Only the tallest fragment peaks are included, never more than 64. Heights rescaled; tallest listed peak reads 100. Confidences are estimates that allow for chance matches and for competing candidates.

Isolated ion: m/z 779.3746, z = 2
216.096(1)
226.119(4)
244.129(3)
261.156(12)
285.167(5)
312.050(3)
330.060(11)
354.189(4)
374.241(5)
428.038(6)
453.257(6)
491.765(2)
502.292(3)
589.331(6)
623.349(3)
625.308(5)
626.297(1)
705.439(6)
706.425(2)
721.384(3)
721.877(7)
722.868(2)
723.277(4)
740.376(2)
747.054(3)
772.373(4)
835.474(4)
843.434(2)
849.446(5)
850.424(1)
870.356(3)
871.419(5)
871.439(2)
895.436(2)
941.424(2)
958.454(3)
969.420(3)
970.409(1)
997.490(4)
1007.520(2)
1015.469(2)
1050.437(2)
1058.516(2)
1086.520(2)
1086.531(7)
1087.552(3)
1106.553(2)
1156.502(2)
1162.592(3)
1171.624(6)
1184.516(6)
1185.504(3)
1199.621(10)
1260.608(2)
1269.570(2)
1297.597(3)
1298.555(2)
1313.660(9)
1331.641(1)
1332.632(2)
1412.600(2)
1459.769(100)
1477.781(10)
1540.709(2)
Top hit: RQS[Phospho]VGDFVSGALNK
Assignment confidence: 0.99
Mods: phosphorylation on S3; Calculated mass: 1556.7348 Da; Mass error: -0.1 ppm; Bonds covered: 8 of 13; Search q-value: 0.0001; Protein's organism: Homo sapiens; Precursor neutral mass: 1556.735 Da
Marked peaks: 261.156 is y2, 374.241 is y3, 502.292 is y5, 589.331 is y6, 835.474 is y8, 1007.520 is y10, 285.167 is b2, 723.277 is b6, 870.356 is b7, 969.420 is b8, 1184.516 is b11, 1297.597 is b12, 244.129 is y2-17, 354.189 is b3-98, 453.257 is b4-98, 625.308 is b6-98, 772.373 is b7-98, 871.439 is b8-98, 1086.531 is b11-98, 1199.621 is b12-98, 1313.660 is b13-98, 941.424 is a8

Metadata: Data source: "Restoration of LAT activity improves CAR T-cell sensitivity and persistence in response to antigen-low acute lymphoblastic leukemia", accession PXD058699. The biological source of the sample is Homo sapiens. The protease used was trypsin. Measured on Q Exactive HF-X. The peak lists were processed by MaxQuant, which moves fragments of known charge to their 1+ m/z.